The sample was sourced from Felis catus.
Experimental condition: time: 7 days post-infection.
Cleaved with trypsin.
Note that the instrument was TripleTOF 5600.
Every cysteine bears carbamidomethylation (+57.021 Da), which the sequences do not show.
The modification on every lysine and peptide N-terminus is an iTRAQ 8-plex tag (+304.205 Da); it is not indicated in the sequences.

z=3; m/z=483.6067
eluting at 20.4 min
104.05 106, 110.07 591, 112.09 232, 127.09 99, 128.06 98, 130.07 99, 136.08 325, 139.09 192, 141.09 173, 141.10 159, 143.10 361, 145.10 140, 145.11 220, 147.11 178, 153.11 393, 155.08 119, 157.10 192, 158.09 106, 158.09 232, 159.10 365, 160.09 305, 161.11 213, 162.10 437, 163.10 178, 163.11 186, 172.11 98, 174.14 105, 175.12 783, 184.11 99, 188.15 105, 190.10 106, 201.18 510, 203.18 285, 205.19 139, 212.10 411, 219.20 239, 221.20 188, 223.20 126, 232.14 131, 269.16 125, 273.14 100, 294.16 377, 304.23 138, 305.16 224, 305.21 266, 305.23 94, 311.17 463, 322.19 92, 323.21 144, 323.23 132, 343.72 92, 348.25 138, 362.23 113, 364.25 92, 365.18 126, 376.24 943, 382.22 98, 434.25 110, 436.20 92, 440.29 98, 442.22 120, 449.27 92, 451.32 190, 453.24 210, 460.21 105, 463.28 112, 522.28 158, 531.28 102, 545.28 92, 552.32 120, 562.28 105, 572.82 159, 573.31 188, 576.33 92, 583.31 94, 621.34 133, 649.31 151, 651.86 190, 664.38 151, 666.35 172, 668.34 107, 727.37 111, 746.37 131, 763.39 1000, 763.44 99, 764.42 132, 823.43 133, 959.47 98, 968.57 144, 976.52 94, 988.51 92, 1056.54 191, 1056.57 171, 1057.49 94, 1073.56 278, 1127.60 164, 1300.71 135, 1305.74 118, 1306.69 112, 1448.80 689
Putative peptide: APGRPNVMFR (99%)
Mods: only the fixed ones; Backbone bonds with an ion: 6 of 9; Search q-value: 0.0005; Protein: Collagen alpha-4(VI) chain-like (COL6A3, A0ABI7ZRI3); Residues: 1049-1058; Organism: Felis catus; Observed mass: 1447.798 Da; Residues the ladder does not order: G3-R4, N6-M8
Fragment matches:
104.05	imm(M)
112.09	imm(R-NH3)
158.09	y1-NH3
175.12	y1
305.16	y2-NH3
305.21	intact tag
311.17	internal PNV
322.19	y2
343.72	b4²⁺
348.25	a1
376.24	b1
436.20	y3-NH3
442.22	internal PNVM
522.28	internal PGRPN
649.31	y5-NH3
666.35	y5
746.37	y6-NH3
763.39	y6
976.52	y8
1056.54	y9-NH3
1073.56	y9